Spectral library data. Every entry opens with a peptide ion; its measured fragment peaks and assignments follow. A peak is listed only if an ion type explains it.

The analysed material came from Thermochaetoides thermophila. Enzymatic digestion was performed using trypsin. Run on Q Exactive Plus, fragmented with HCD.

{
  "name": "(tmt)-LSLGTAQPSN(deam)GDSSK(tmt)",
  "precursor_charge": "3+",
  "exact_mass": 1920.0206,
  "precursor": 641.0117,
  "x": [101.071, 157.097, 185.092, 200.103, 230.170, 343.253, 375.114, 376.275, 430.286, 462.727, 463.307, 472.166, 502.247, 511.252, 543.370, 550.339, 566.275, 572.396, 600.391, 665.366, 673.443, 683.428, 701.439, 722.387, 744.479, 754.467, 772.477, 819.400, 820.391, 837.414, 872.540, 900.534, 906.431, 924.444, 1003.488, 1021.498],
  "intensity": [6, 14, 16, 10, 38, 14, 8, 36, 19, 13, 34, 8, 10, 68, 26, 65, 7, 7, 44, 27, 13, 44, 90, 51, 13, 13, 82, 6, 6, 81, 24, 100, 11, 54, 14, 88],
  "assignment": ["immonium Q", "internal PS-CO", "internal PS", "internal AQ", "cleaved tag", "b1", "internal SN(deam)GD", "y1", "b2", "y7++", "y2", "internal PSN(deam)GD", "y8-H2O++", "y8++", "b3", "y3", "y9-H2O++", "a4", "b4", "y4", "a5", "b5-H2O", "b5", "y5", "a6", "b6-H2O", "b6", "y6-H2O", "y6-NH3", "y6", "a7", "b7", "y7-H2O", "y7", "y8-H2O", "y8"]
}
Confidence in the match: 99%

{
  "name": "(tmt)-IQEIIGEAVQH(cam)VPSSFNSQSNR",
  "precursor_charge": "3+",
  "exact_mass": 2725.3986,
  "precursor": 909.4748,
  "x": [110.071, 120.081, 175.119, 230.170, 315.258, 343.252, 600.354, 713.439, 752.919, 802.457, 826.522, 883.545, 1012.588, 1083.621, 1123.509, 1182.697, 1222.575, 1310.752, 1416.650],
  "intensity": [7, 10, 7, 36, 5, 7, 6, 12, 23, 9, 13, 5, 11, 16, 100, 15, 12, 24, 7],
  "assignment": ["immonium H", "immonium F", "y1", "cleaved tag", "a1", "b1", "b3", "b4", "b11++", "b12++", "b5", "b6", "b7", "b8", "y10", "b9", "y11", "b10", "y12"]
}
Confidence in the match: 90%